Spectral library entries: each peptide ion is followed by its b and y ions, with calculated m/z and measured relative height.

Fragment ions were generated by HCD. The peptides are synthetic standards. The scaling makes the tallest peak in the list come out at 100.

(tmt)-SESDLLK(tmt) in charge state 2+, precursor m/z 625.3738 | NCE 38
1) 317.202/31 "b1"
2) 376.276/81 "y1"
3) 446.245/31 "b2"
4) 489.360/28 "y2"
5) 533.277/9 "b3"
6) 602.444/59 "y3"
7) 648.304/100 "b4"
8) 717.471/8 "y4"
9) 761.388/34 "b5"
10) 804.503/16 "y5"
11) 874.472/24 "b6"
12) 933.545/8 "y6"

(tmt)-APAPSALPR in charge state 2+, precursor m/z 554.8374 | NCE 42
1) 175.119/23 "y1"
2) 272.172/42 "y2"
3) 301.207/100 "b1"
4) 320.692/10 "y6 2+"
5) 385.256/7 "y3"
6) 398.260/6 "b2"
7) 456.293/6 "y4"
8) 469.297/33 "b3"
9) 543.325/5 "y5"
10) 640.378/18 "y6"
11) 653.382/16 "b5"
12) 711.415/6 "y7"
13) 724.419/33 "b6"
14) 808.468/66 "y8"
15) 837.503/10 "b7"

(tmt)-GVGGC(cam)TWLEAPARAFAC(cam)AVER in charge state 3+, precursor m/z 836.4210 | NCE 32
1) 175.119/39 "y1"
2) 287.192/6 "b1"
3) 386.260/10 "b2"
4) 443.282/4 "b3"
5) 500.303/3 "b4"
6) 624.319/7 "y11 2+"
7) 634.298/2 "y5"
8) 659.838/100 "y12 2+"
9) 660.334/76 "b5"
10) 705.335/3 "y6"
11) 761.381/16 "b6"
12) 792.911/7 "b13 2+"
13) 852.403/6 "y7"
14) 873.941/4 "y15 2+"
15) 923.440/8 "y8"
16) 924.465/5 "y16 2+"
17) 937.483/5 "b16 2+"
18) 947.461/16 "b7"
19) 1004.480/3 "y17 2+"
20) 1017.498/6 "b17 2+"
21) 1053.017/8 "b18 2+"
22) 1060.545/6 "b8"
23) 1061.501/12 "y19 2+"
24) 1102.551/7 "b19 2+"
25) 1111.036/4 "y20 2+"
26) 1167.072/16 "b20 2+"
27) 1189.587/26 "b9"
28) 1260.624/7 "b10"

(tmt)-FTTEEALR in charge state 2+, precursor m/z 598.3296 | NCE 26
1) 175.119/100 "y1"
2) 288.203/3 "y2"
3) 359.240/82 "y3"
4) 377.239/33 "b1"
5) 478.286/9 "b2"
6) 488.283/51 "y4"
7) 579.334/6 "b3"
8) 617.325/4 "y5"
9) 708.377/57 "b4"
10) 718.373/11 "y6"
11) 819.421/34 "y7"
12) 837.419/76 "b5"
13) 908.456/62 "b6"
14) 1021.540/50 "b7"

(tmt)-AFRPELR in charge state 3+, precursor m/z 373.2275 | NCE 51
1) 175.119/100 "y1"
2) 257.653/1 "y4 2+"
3) 288.203/54 "y2"
4) 301.207/69 "b1"
5) 302.692/3 "b3 2+"
6) 417.246/11 "y3"
7) 448.276/10 "b2"
8) 514.298/18 "y4"

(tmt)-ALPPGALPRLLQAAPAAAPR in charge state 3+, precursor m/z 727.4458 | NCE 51
1) 172.108/2 "y3 2+"
2) 175.119/17 "y1"
3) 243.145/2 "y5 2+"
4) 272.172/15 "y2"
5) 301.207/100 "b1"
6) 343.209/4 "y3"
7) 414.291/54 "b2"
8) 485.283/2 "y5"
9) 511.344/3 "b3"
10) 551.850/2 "b9 2+"
11) 582.336/10 "y6"
12) 608.397/3 "b4"
13) 653.373/4 "y7"
14) 664.934/2 "b11 2+"
15) 665.418/8 "b5"
16) 724.410/5 "y8"
17) 728.964/2 "b12 2+"
18) 736.456/6 "b6"
19) 764.482/2 "b13 2+"
20) 849.540/3 "b7"
21) 852.469/4 "y9"
22) 946.592/2 "b8"
23) 965.553/4 "y10"
24) 1078.637/2 "y11"

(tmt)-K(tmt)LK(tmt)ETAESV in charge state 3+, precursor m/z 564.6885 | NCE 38
1) 118.086/34 "y1"
2) 205.118/78 "y2"
3) 294.218/25 "b1 2+"
4) 334.161/3 "y3"
5) 350.760/6 "b2 2+"
6) 529.389/16 "b3 2+"
7) 593.910/31 "b4 2+"
8) 644.434/34 "b5 2+"
9) 679.952/50 "b6 2+"
10) 744.474/100 "b7 2+"
11) 787.990/28 "b8 2+"
12) 992.546/6 "y7"
13) 1105.630/9 "y8"

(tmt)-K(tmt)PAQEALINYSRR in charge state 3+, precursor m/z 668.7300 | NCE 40
1) 175.119/100 "y1"
2) 291.161/1 "y4 2+"
3) 294.218/20 "b1 2+"
4) 331.220/2 "y2"
5) 342.744/2 "b2 2+"
6) 348.183/3 "y5 2+"
7) 378.263/14 "b3 2+"
8) 404.725/4 "y6 2+"
9) 418.252/2 "y3"
10) 442.292/19 "b4 2+"
11) 461.267/3 "y7 2+"
12) 496.785/10 "y8 2+"
13) 506.813/59 "b5 2+"
14) 542.332/66 "b6 2+"
15) 581.315/2 "y4"
16) 587.428/33 "b1"
17) 598.874/37 "b7 2+"
18) 625.336/2 "y10 2+"
19) 655.416/12 "b8 2+"
20) 660.855/2 "y11 2+"
21) 695.358/7 "y5"
22) 709.381/14 "y12 2+"
23) 712.437/13 "b9 2+"
24) 755.518/3 "b3"
25) 808.442/7 "y6"
26) 837.485/9 "b11 2+"
27) 883.577/4 "b4"
28) 915.536/22 "b12 2+"
29) 921.526/3 "y7"
30) 992.564/5 "y8"
31) 1012.619/10 "b5"
32) 1083.656/8 "b6"
33) 1121.606/3 "y9"
34) 1196.740/8 "b7"
35) 1417.755/9 "y12"
36) 1423.867/2 "b9"

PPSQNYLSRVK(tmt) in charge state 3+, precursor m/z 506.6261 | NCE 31
1) 195.113/2 "b2"
2) 359.742/2 "y4 2+"
3) 376.276/5 "y1"
4) 416.284/2 "y5 2+"
5) 475.344/3 "y2"
6) 497.816/4 "y6 2+"
7) 522.267/2 "b9 2+"
8) 524.246/1 "b5"
9) 554.837/9 "y7 2+"
10) 618.867/14 "y8 2+"
11) 662.383/48 "y9 2+"
12) 687.310/2 "b6"
13) 710.909/100 "y10 2+"

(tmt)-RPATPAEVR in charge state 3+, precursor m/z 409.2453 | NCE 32
1) 175.119/43 "y1"
2) 193.639/8 "b1 2+"
3) 274.187/74 "y2"
4) 277.684/4 "b3 2+"
5) 286.164/23 "y5 2+"
6) 328.208/8 "b4 2+"
7) 336.687/2 "y6 2+"
8) 376.734/2 "b5 2+"
9) 386.271/3 "b1"
10) 403.230/16 "y3"
11) 412.253/26 "b6 2+"
12) 474.267/12 "y4"
13) 476.774/100 "b7 2+"
14) 526.309/10 "b8 2+"
15) 571.320/43 "y5"
16) 655.409/2 "b4"
17) 672.367/5 "y6"
18) 823.499/3 "b6"
19) 840.457/9 "y8"
20) 952.541/5 "b7"